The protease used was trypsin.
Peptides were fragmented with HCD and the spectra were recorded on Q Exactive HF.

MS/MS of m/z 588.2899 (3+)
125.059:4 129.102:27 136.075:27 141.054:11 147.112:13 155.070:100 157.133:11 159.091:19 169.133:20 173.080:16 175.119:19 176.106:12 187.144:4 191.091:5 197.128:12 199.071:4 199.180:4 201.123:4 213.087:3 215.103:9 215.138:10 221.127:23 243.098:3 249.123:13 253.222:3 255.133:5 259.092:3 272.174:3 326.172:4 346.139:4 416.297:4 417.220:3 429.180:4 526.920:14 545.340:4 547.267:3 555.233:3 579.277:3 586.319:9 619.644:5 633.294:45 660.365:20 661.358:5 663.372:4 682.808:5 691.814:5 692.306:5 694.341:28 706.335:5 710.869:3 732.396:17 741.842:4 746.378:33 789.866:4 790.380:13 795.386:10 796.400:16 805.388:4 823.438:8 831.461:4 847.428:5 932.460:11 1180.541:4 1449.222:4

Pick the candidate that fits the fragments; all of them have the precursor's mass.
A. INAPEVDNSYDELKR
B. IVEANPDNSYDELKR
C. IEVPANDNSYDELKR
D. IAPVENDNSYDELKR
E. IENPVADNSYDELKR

(D)

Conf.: very high, 99%
Matched peaks:
175.119: y1
416.297: y3
545.340: y4
660.365: y5
823.438: y6
691.814: y11^2
789.866: y13^2
526.920: y13^3
682.808: y11-H2O^2
157.133: a2
136.075: Y immonium